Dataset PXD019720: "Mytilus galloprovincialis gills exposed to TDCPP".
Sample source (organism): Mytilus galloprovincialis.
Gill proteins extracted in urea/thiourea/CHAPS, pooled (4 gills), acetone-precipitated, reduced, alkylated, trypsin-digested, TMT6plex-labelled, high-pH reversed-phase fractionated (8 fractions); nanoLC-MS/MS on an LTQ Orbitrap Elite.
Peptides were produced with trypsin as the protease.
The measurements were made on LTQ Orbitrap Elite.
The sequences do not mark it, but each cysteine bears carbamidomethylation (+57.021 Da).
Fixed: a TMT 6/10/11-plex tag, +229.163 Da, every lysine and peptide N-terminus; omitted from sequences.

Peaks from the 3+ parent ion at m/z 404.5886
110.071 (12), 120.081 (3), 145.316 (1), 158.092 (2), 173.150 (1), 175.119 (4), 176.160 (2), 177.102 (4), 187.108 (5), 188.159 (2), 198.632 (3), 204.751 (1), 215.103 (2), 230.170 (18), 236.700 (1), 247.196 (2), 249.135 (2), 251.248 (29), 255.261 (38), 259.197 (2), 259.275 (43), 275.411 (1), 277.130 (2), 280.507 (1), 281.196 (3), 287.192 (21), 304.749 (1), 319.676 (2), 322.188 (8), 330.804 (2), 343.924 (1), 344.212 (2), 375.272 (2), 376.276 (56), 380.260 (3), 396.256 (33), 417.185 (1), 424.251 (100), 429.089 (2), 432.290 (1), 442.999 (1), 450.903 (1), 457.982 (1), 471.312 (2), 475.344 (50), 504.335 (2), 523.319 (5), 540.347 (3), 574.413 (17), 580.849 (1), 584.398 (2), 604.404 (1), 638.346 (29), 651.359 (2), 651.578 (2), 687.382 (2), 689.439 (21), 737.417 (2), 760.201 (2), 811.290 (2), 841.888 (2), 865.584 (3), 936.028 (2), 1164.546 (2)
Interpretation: GHVDVVK
ID confidence: 99%
Modifications: only the fixed ones
Molecular formula: C49[13C]8H96N12[15N]2O14
Monoisotopic mass: 1210.7440 Da
Precursor mass error: +0.0 ppm
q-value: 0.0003
Measured neutral mass: 1210.744 Da
Residues whose order the peaks leave open: none
Peak identities: 376.276 y1, 475.344 y2, 574.413 y3, 689.439 y4, 287.192 b1, 424.251 b2, 523.319 b3, 638.346 b4, 319.676 b4++, 737.417 b5, 259.197 a1, 396.256 a2, 187.108 int(VD-CO), 215.103 int(VD), 110.071 imm(H), 230.170 cleaved tag